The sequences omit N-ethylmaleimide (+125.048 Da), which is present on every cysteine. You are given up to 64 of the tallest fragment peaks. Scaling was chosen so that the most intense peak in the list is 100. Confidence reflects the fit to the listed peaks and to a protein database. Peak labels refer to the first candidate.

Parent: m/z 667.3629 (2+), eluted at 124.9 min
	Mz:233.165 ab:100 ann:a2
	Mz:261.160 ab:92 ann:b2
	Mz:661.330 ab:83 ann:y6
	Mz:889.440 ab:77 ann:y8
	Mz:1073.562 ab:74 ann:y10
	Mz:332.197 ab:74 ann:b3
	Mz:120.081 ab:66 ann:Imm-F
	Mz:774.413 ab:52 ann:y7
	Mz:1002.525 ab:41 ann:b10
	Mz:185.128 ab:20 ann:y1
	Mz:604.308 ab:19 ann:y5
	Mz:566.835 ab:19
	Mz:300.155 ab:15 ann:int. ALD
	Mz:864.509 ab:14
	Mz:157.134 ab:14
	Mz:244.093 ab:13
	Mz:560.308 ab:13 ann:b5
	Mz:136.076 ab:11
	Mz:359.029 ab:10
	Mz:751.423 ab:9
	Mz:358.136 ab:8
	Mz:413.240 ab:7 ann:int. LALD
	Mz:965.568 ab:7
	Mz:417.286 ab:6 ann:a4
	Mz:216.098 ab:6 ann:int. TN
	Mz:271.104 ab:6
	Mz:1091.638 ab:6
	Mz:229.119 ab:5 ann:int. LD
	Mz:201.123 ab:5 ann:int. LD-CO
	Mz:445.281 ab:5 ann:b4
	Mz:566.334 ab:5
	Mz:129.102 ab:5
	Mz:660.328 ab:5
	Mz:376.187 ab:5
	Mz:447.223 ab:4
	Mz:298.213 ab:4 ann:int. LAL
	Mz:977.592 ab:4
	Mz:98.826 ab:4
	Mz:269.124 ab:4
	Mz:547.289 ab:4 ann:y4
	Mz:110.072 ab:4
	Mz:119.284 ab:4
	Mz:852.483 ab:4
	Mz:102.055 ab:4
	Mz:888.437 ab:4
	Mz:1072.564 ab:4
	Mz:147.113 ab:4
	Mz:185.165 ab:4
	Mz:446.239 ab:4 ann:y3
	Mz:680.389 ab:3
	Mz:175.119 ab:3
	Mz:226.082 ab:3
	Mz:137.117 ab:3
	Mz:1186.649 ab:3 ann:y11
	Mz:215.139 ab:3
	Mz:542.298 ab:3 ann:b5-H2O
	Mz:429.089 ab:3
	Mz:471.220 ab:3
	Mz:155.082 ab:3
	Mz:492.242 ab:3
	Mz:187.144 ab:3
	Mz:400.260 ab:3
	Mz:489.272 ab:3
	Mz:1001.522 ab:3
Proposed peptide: FLALDLGGTNFR[+10.0083]
P(correct): 0.99
Mods: a heavy SILAC label on R12
Theoretical neutral mass: 1332.7066 Da
Intensity explained: 78%
Bonds covered: 11 of 11
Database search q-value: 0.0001
From protein: Phosphotransferase (Hex-A, Q9W330)
Protein positions: 153-164
Protein's organism: Drosophila melanogaster
Measured neutral mass: 1332.711 Da

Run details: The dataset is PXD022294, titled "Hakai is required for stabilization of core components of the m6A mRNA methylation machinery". The biological material was derived from Drosophila melanogaster. The sample: strain: S2R+; material: cells; silac mix: Hakai knockdown (heavy) vs lacZ control knockdown (light), forward. The digest was prepared with trypsin. Instrument: Q Exactive Plus (fragmentation by HCD).